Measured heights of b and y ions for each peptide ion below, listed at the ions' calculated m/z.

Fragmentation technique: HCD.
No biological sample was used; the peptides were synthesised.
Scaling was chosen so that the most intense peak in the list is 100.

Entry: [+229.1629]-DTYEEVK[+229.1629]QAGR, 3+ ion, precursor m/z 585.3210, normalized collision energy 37
175.119 -> 59 = y1
232.140 -> 11 = y2
303.178 -> 12 = y3
345.197 -> 48 = b1
394.751 -> 9 = y5++
431.236 -> 16 = y4
444.285 -> 46 = y6++
446.245 -> 33 = b2
508.806 -> 39 = y7++
573.327 -> 15 = y8++
609.308 -> 54 = b3
654.859 -> 23 = y9++
662.363 -> 89 = b7++
705.383 -> 100 = y10++
726.393 -> 55 = b8++
738.351 -> 77 = b4
761.911 -> 24 = b9++
788.494 -> 12 = y5
790.422 -> 89 = b10++
867.393 -> 99 = b5
887.562 -> 7 = y6
966.462 -> 27 = b6
1016.605 -> 14 = y7
1145.648 -> 11 = y8
1308.711 -> 8 = y9

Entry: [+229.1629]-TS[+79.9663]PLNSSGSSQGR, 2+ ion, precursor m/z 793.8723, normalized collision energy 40
175.119 -> 54 = y1
232.140 -> 11 = y2
331.218 -> 46 = b1
360.199 -> 7 = y3
447.231 -> 9 = y4
498.216 -> 15 = b2
534.263 -> 7 = y5
545.268 -> 6 = y11++
591.284 -> 13 = y6
678.317 -> 18 = y7
708.353 -> 8 = b4
765.349 -> 26 = y8
822.396 -> 5 = b5
879.391 -> 19 = y9
1089.528 -> 100 = y11

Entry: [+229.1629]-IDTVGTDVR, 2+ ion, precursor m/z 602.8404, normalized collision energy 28
175.119 -> 6 = y1
274.187 -> 100 = y2
343.254 -> 4 = b1
458.281 -> 9 = b2
547.283 -> 1 = y5
559.329 -> 2 = b3
658.397 -> 4 = b4
747.400 -> 5 = y7
862.427 -> 2 = y8
931.493 -> 49 = b7
1030.562 -> 2 = b8

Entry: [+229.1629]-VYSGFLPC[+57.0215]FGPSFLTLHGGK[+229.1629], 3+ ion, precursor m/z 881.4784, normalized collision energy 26
314.192 -> 33 = y4++
329.239 -> 18 = b1
370.734 -> 5 = y5++
376.276 -> 22 = y1
421.258 -> 10 = y6++
433.297 -> 18 = y2
477.800 -> 8 = y7++
490.319 -> 63 = y3
492.302 -> 5 = b2
551.335 -> 6 = y8++
627.378 -> 58 = y4
643.377 -> 25 = y10++
671.888 -> 16 = y11++
740.462 -> 13 = y5
745.422 -> 9 = y12++
783.424 -> 29 = b5
841.509 -> 24 = y6
873.964 -> 59 = y14++
896.508 -> 100 = b6
954.593 -> 13 = y7
1077.058 -> 9 = b17++
1134.080 -> 6 = b19++
1153.591 -> 13 = b8
1285.747 -> 7 = y10
1300.660 -> 7 = b9
1357.681 -> 12 = b10

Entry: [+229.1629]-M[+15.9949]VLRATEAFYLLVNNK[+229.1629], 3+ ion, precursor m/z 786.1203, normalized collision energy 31
302.684 -> 3 = y3++
352.219 -> 5 = y4++
373.233 -> 2 = b4++
376.276 -> 25 = y1
377.206 -> 2 = b1
408.761 -> 5 = y5++
459.276 -> 1 = b6++
465.303 -> 2 = y6++
490.319 -> 29 = y2
523.797 -> 8 = b7++
559.315 -> 6 = b8++
604.362 -> 100 = y3
632.850 -> 21 = b9++
703.430 -> 78 = y4
714.381 -> 53 = b10++
745.459 -> 1 = b4
770.923 -> 91 = b11++
816.514 -> 47 = y5
827.465 -> 79 = b12++
877.000 -> 31 = b13++
929.598 -> 19 = y6
934.021 -> 10 = b14++
941.043 -> 2 = y14++
990.578 -> 5 = y15++
1046.587 -> 2 = b7
1092.661 -> 9 = y7
1117.624 -> 3 = b8
1239.730 -> 3 = y8
1264.692 -> 6 = b9
1310.767 -> 4 = y9
1427.755 -> 5 = b10
1540.857 -> 6 = y11
1653.924 -> 3 = b12

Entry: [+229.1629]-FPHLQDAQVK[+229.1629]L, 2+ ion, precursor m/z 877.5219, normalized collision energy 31
377.239 -> 100 = b1
474.291 -> 5 = b2
489.360 -> 27 = y2
588.428 -> 12 = y3
611.350 -> 20 = b3
640.880 -> 11 = y9++
689.406 -> 96 = y10++
716.487 -> 11 = y4
724.434 -> 17 = b4
787.524 -> 42 = y5
811.975 -> 35 = b10++
852.493 -> 10 = b5
902.551 -> 22 = y6
967.520 -> 27 = b6
1030.609 -> 34 = y7
1038.557 -> 4 = b7
1143.693 -> 24 = y8
1166.616 -> 5 = b8
1265.684 -> 11 = b9
1280.752 -> 6 = y9
1377.805 -> 73 = y10

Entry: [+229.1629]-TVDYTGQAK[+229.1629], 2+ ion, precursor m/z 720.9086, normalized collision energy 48
331.218 -> 70 = b1
376.276 -> 33 = y1
430.286 -> 21 = b2
447.313 -> 28 = y2
545.313 -> 100 = b3
575.371 -> 6 = y3
632.393 -> 14 = y4
708.377 -> 12 = b4
733.441 -> 8 = y5
809.424 -> 6 = b5
866.446 -> 5 = b6
896.504 -> 6 = y6
994.504 -> 4 = b7
1011.531 -> 2 = y7
1110.599 -> 1 = y8

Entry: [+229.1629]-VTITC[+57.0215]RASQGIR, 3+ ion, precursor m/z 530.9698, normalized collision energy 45
173.116 -> 3 = y3++
175.119 -> 100 = y1
288.203 -> 4 = y2
329.239 -> 43 = b1
394.230 -> 3 = y7++
430.286 -> 75 = b2
473.283 -> 7 = y4
480.779 -> 8 = b6++
516.297 -> 3 = b7++
543.370 -> 27 = b3
559.813 -> 5 = b8++
560.315 -> 27 = y5
623.842 -> 8 = b9++
631.352 -> 34 = y6
631.835 -> 5 = y11++
644.418 -> 17 = b4
652.353 -> 9 = b10++
708.895 -> 4 = b11++
804.449 -> 4 = b5
947.484 -> 4 = y8
1118.619 -> 4 = b8

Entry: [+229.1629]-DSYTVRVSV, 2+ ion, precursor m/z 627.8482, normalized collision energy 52
118.086 -> 12 = y1
205.118 -> 26 = y2
304.187 -> 1 = y3
345.197 -> 73 = b1
432.229 -> 100 = b2
460.288 -> 13 = y4
476.258 -> 5 = b6++
559.356 -> 5 = y5
595.292 -> 74 = b3
660.404 -> 3 = y6
696.340 -> 52 = b4
795.409 -> 7 = b5
910.499 -> 8 = y8

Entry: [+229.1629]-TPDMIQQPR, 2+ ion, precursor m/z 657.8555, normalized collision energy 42
175.119 -> 28 = y1
272.172 -> 57 = y2
331.218 -> 85 = b1
400.230 -> 12 = y3
528.289 -> 16 = y4
543.298 -> 98 = b3
641.373 -> 12 = y5
674.338 -> 76 = b4
772.413 -> 100 = y6
787.422 -> 27 = b5
887.440 -> 15 = y7
915.481 -> 14 = b6
984.493 -> 54 = y8
1043.539 -> 3 = b7